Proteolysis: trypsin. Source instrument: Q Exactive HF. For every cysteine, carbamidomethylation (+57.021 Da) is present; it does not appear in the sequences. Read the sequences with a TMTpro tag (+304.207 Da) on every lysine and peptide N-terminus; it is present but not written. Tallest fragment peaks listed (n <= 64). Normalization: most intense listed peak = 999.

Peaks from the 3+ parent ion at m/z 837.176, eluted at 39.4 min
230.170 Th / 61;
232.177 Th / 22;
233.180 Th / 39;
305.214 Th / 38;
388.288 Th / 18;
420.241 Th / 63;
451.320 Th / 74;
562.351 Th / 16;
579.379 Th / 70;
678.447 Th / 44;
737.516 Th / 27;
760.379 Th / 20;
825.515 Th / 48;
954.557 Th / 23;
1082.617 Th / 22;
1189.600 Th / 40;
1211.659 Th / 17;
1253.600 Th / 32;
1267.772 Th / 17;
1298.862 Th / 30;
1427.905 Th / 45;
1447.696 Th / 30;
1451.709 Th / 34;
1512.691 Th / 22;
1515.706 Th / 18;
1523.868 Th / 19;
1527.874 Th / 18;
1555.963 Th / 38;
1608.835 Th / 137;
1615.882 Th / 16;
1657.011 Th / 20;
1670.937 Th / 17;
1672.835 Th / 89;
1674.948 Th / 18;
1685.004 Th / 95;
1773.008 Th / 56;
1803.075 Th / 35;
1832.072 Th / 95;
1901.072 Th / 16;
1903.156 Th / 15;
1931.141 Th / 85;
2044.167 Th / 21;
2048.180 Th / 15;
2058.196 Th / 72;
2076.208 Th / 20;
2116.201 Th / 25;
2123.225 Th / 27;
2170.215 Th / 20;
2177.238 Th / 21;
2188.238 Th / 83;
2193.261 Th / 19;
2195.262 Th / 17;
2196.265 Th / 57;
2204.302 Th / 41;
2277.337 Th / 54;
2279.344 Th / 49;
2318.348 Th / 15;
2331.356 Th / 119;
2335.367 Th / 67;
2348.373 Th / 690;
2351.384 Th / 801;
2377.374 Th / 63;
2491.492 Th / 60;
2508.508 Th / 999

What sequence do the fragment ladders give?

The neutral mass calculated from the precursor m/z 837.176 and charge 3+ is 2508.506 Da.

y ladder, starting at 19.018 for water plus a proton, read from the C-terminus:
y1 451.320: +432.302 = K(+304.21)
y2 579.379: +128.059 = Q
y3 678.447: +99.068 = V
y4 825.515: +147.068 = F
y5 954.557: +129.042 = E
y6 1082.617: +128.060 = Q
y7 1211.659: +129.042 = E
y9 1773.008: +561.349 = a gap that may be E + K(+304.21) (this step gives no order)
From the last y ion to the whole peptide (MH+): 736.51 = K(+304.21) with the terminal +304.21

b series, N-terminal residue first, counted from a proton (1.007):
b1 737.516: +736.509 = K(+304.21) with the terminal +304.21
b3 1298.862: +561.346 = a gap that may be E + K(+304.21) (this step gives no order)
b4 1427.905: +129.043 = E
b5 1555.963: +128.058 = Q
b6 1685.004: +129.041 = E
b7 1832.072: +147.068 = F
b8 1931.141: +99.069 = V
Remainder from the last b ion to MH+ minus water: 560.36 = a gap that may be K(+304.21) + Q (this step gives no order)

Reading, N- to C-terminus: K{561.346}EQEFVQK (unresolved stretches are given as masses).

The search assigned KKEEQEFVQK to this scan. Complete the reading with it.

561.346: K(+304.21)E, 561.345 by calculation
The peptide's calculated mass is 2508.506 Da.

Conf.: 99%
Ions assigned: 305.214: whole tag, 451.320: y1, 562.351: y2-NH3, 579.379: y2, 678.447: y3, 737.516: b1, 825.515: y4, 954.557: y5, 1082.617: y6, 1211.659: y7, 1298.862: b3, 1427.905: b4, 1555.963: b5, 1657.011: a6, 1685.004: b6, 1773.008: y9, 1832.072: b7, 1903.156: a8, 1931.141: b8